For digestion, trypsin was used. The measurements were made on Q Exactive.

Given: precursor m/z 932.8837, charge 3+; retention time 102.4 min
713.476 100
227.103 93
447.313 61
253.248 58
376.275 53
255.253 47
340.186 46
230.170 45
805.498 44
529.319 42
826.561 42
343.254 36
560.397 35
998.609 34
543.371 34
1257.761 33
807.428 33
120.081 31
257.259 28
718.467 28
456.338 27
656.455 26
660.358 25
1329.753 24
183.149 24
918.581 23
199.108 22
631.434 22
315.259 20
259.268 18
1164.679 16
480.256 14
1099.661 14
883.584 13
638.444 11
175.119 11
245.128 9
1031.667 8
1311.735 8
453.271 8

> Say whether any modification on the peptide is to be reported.
Yes, as follows: a TMT 6/10/11-plex tag on the N-terminus and a TMT 6/10/11-plex tag on K23.

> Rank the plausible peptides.
(+229.16)-IISLGIGDTTEPIPEIISSALAK(+229.16) (near certain, 99%)

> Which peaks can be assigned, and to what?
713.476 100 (b5)
227.103 93 (internal-EP)
447.313 61 (y2)
253.248 58 (?)
376.275 53 (y1)
255.253 47 (?)
340.186 46 (internal-EPI)
230.170 45 (intact tag)
805.498 44 (y6)
529.319 42 (?)
826.561 42 (b6)
343.254 36 (b1)
560.397 35 (y3)
998.609 34 (b8)
543.371 34 (b3)
1257.761 33 (y10)
807.428 33 (?)
120.081 31 (?)
257.259 28 (?)
718.467 28 (y5)
456.338 27 (b2)
656.455 26 (b4)
660.358 25 (?)
1329.753 24 (b11)
183.149 24 (?)
918.581 23 (y7)
199.108 22 (internal-EP-CO)
631.434 22 (y4)
315.259 20 (a1)
259.268 18 (?)
1164.679 16 (?)
480.256 14 (?)
1099.661 14 (b9)
883.584 13 (b7)
638.444 11 (b4-H2O)
175.119 11 (?)
245.128 9 (?)
1031.667 8 (y8)
1311.735 8 (b11-H2O)
453.271 8 (internal-IPEI)